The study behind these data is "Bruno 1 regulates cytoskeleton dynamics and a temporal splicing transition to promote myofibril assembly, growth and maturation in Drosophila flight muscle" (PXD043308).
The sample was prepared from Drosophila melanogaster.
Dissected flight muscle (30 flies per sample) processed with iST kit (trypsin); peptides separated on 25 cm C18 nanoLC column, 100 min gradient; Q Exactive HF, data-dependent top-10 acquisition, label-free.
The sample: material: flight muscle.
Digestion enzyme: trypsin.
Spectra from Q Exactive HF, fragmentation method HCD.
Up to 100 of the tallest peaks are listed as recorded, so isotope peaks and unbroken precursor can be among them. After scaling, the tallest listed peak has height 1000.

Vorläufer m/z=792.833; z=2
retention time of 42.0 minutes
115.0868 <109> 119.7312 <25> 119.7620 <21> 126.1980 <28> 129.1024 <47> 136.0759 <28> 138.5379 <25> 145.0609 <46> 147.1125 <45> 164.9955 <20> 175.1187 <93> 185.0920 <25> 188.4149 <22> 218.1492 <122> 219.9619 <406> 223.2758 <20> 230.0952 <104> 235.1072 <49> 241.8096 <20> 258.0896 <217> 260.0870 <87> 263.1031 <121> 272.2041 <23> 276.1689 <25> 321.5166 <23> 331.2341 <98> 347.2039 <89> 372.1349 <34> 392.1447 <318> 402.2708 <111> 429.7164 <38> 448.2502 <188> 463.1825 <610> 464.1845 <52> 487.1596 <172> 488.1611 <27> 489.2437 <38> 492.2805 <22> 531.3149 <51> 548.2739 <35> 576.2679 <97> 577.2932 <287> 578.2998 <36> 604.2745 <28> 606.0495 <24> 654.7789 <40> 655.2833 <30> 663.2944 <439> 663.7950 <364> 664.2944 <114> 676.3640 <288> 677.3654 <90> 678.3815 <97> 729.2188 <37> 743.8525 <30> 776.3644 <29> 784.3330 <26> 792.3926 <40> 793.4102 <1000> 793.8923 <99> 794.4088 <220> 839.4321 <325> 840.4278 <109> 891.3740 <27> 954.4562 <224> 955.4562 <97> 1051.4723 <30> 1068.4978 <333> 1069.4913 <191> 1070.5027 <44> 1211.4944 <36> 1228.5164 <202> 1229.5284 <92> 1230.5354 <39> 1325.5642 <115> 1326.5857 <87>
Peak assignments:
136.0759 immonium Y
145.0609 b2
175.1187 y1
230.0952 internal PC[Carbamidomethyl]-CO
258.0896 internal PC[Carbamidomethyl]
260.0870 b3
276.1689 y2
347.2039 y3
372.1349 internal PC[Carbamidomethyl]N
448.2502 y4
487.1596 internal DPC[Carbamidomethyl]N
488.1611 internal DPC[Carbamidomethyl]N isotope
577.2932 y5
578.2998 y5 isotope
654.7789 y11-NH3++
655.2833 y11-NH3++ isotope
663.2944 y11++
663.7950 y11++ isotope
664.2944 y11++ 2nd isotope
676.3640 y6
677.3654 y6 isotope
729.2188 b7-NH3
784.3330 parent-NH3++
839.4321 y7
840.4278 y7 isotope
954.4562 y8
955.4562 y8 isotope
1051.4723 y9-NH3
1068.4978 y9
1211.4944 y10-NH3
1228.5164 y10
1229.5284 y10 isotope
1230.5354 y10 2nd isotope
1325.5642 y11
Match: SGDPC[Carbamidomethyl]NDYVETATR (confidence 0.99)
PTMs: carbamidomethylation on C5 | Share of listed intensity explained: 50% | Specificity: one end was not made by the enzyme | Order taken from the database: S1-G2